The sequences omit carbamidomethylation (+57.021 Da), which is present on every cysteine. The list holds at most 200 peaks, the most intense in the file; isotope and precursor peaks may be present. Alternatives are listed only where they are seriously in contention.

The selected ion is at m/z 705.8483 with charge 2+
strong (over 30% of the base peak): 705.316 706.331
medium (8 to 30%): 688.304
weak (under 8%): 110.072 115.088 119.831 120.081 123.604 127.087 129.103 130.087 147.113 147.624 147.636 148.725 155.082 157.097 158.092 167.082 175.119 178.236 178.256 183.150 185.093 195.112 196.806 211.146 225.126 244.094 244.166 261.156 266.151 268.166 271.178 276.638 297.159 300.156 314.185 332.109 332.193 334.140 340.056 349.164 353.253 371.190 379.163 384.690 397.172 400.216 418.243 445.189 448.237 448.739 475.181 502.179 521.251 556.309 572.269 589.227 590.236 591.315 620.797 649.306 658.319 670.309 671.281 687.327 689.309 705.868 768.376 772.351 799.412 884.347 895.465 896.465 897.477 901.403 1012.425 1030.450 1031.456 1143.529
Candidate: LGPIEENHSESAK
Assignment confidence: very high
Alternative assignments: none
Mods: none
Precursor error: +2.4 ppm
Intensity explained: 11%
Observed mass: 1409.682 Da
Residues whose order the peaks leave open: S9-A12
Peak labels: 110.072 imm(H) | 129.103 y1-18 | 130.087 y1-17 | 147.113 y1 | 268.166 b3 | 521.251 y5 | 572.269 y10^2 | 620.797 y11^2 | 649.306 y12^2 | 658.319 y6 | 772.351 y7 | 901.403 y8 | 1012.425 y9-18 | 1030.450 y9 | 1031.456 y9 13C | 1143.529 y10

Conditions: Organism(s): Moorella thermoacetica ATCC 39073. Recorded for this sample: strain: ATCC 39073. Protein cleavage by trypsin. Instrument used: Orbitrap Fusion Lumos. Fragmentation used: HCD.